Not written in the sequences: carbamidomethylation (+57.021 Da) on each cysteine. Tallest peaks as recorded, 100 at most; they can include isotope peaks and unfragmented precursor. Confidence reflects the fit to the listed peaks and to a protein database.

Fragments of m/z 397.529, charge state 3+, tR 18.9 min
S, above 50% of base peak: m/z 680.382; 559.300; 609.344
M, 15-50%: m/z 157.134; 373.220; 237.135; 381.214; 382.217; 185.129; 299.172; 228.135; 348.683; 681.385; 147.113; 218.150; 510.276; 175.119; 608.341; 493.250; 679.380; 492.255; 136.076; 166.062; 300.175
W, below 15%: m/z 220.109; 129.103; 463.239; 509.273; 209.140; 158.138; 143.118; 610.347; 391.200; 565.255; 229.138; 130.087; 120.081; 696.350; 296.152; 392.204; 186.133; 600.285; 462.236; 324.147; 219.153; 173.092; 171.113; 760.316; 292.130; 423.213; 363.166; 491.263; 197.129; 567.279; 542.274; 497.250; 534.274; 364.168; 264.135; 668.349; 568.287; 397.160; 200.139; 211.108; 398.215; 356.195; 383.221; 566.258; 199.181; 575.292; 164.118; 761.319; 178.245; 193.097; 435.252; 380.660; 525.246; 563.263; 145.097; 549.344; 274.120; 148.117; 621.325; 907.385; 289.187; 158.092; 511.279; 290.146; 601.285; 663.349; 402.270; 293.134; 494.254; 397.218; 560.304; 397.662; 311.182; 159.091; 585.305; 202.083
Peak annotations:
a2	157.134
b2	185.129
y1	175.119
y4-NH3++	220.109
a2 isotope	158.138
immonium F	120.081
b2 isotope	186.133
y6	600.285
y7	760.316
y6-NH3++	292.130
y7 isotope	761.319
y7++	380.660
y8	907.385
y1-NH3	158.092
y6 isotope	601.285
Plausible peptides:
1. IAVFCGSHSGR (prob. 99%)
Calculated mass: 1189.5662 Da; Intensity explained: 15%; Measured neutral mass: 1189.565 Da; Residues whose order the peaks leave open: I1-A2, G6-G10

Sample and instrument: The sample under study is from Moorella thermoacetica ATCC 39073. Experimental condition: strain: ATCC 39073. Cleaved with trypsin. These are HCD spectra acquired on Orbitrap Fusion Lumos.